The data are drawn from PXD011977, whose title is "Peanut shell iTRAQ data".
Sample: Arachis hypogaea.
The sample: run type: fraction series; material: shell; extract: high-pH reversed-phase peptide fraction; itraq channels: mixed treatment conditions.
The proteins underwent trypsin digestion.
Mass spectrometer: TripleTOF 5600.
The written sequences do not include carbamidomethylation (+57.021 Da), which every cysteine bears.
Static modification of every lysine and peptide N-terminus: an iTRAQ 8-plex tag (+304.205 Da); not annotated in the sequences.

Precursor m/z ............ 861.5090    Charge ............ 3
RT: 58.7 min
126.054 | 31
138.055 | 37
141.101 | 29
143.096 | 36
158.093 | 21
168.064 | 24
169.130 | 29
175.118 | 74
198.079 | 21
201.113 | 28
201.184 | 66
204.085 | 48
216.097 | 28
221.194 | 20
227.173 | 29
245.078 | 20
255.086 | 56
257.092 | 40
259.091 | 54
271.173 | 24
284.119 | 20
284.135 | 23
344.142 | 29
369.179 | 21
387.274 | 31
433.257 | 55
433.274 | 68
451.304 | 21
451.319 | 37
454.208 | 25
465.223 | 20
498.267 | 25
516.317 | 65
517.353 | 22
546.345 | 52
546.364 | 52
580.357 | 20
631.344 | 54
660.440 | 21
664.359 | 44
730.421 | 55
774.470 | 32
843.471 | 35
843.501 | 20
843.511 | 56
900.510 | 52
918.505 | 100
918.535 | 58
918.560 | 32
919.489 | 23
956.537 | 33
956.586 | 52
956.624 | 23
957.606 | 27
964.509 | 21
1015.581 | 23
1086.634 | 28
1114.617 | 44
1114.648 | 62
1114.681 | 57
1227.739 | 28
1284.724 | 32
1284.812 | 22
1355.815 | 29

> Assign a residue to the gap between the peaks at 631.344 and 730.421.
The peaks are 99.077 apart, matching valine (V) with residue mass 99.068.

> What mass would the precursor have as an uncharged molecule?
2581.505 Da, found by subtracting 1.00728 from the m/z and multiplying the difference by 3.

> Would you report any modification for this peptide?
Yes. Modification(s): deamidation on N4.

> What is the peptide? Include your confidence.
QIIN[Deamidated]SGPVIASQLLLVDEVIR
Confidence in the match: 90%

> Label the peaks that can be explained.
158.093 [y1-NH3], 175.118 [y1], 271.173 [y2-NH3], 387.274 [y3], 433.274 [b1], 516.317 [y4], 546.364 [b2], 631.344 [y5], 730.421 [y6], 774.470 [b4], 843.501 [y7], 900.510 [b6-H2O], 918.535 [b6], 956.586 [y8], 1015.581 [b7], 1114.648 [b8], 1227.739 [b9], 1355.815 [y12]

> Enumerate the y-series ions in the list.
y1, y3, y4, y5, y6, y7, y8 and y12.